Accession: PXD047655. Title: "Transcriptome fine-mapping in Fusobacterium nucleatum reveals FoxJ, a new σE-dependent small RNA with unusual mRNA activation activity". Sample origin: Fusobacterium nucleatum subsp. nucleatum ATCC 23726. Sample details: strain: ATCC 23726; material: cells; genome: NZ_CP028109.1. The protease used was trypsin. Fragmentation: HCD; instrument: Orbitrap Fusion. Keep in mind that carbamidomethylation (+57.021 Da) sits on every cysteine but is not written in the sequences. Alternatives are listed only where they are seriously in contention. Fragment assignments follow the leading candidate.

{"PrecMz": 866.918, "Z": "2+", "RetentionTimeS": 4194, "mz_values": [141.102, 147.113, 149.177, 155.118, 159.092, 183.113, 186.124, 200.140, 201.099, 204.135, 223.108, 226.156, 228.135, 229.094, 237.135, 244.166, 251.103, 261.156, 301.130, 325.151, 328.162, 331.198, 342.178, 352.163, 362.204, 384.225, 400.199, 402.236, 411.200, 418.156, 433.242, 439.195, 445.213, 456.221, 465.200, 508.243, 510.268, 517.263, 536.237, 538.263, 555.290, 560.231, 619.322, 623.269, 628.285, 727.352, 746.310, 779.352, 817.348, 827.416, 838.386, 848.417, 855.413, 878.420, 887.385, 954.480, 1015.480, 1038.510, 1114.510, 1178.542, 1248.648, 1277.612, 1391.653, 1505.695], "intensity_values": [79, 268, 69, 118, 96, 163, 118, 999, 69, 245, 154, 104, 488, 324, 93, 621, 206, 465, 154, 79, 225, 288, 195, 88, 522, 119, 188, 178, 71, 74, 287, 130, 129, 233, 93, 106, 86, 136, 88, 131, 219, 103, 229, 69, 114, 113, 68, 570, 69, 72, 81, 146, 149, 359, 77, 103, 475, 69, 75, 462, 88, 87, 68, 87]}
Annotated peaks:
y1: 147.113
y2: 204.135
y3: 261.156
y4: 362.204
y5: 433.242
y6: 619.322
y7: 779.352
y8: 878.420
y9: 1015.480
y9^2+: 508.243
y10: 1178.542
y11: 1277.612
y12: 1391.653
y13: 1505.695
b2: 228.135
b3: 342.178
b4: 456.221
b5: 555.290
b7: 855.413
b8: 954.480
b9: 1114.510
y2-H2O: 186.124
b3-NH3: 325.151
b4-NH3: 439.195
b5-NH3: 538.263
b7-NH3: 838.386
a2: 200.140
a7: 827.416
int NN-CO: 201.099
int NN: 229.094
int HV: 237.135
int YH: 301.130
int NNV: 328.162
int VYH: 400.199
int CWA: 418.156
int YHVC: 560.231
immonium W: 159.092
First choice: NINNVYHVCWATGGK [very high]
Chemical formula: C76H113N23O22S
Calculated mass: 1731.8151 Da
Explained intensity: 71%
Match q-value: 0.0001
Protein's organism: Fusobacterium nucleatum
Order not fixed by the main ion series: N1-I2